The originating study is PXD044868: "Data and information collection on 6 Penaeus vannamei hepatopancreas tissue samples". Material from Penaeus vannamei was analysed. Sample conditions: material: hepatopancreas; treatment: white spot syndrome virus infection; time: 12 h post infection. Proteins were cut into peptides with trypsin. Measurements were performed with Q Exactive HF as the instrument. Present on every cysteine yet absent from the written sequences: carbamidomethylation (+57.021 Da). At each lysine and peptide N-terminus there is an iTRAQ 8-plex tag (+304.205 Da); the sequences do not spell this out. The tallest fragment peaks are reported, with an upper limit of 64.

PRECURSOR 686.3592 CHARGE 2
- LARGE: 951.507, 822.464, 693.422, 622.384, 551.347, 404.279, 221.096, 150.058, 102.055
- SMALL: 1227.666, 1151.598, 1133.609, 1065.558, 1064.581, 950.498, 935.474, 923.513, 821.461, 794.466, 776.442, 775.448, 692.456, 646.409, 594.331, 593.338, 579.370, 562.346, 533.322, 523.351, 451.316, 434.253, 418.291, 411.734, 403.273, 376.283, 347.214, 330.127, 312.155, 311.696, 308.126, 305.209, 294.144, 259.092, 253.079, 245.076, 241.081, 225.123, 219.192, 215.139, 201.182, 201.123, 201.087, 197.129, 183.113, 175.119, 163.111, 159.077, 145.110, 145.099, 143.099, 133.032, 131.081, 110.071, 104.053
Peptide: VFAAEEISAM, very strong, 99%
Modified residues: only the fixed ones
Theoretical neutral mass: 1370.7059 Da
Bond coverage: 9 of 9
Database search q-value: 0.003
Precursor neutral mass: 1370.704 Da
Stretches of unproven order: none
Fragment annotation:
mz,ion
951.507,b(6)
822.464,b(5)
150.058,y(1)
404.279,b(1)
622.384,b(3)
693.422,b(4)
102.055,immonium E
551.347,b(2)
221.096,y(2)
159.077,int SA
131.081,int SA-CO
259.092,int EE
305.209,whole tag
201.087,int AE
183.113,int IS-H2O
1133.609,b(8)-H2O
104.053,immonium M
923.513,a(6)
1064.581,b(7)
308.126,y(3)
330.127,int AEE
241.081,int EE-H2O
201.123,int IS
523.351,a(2)
376.283,a(1)
794.466,a(5)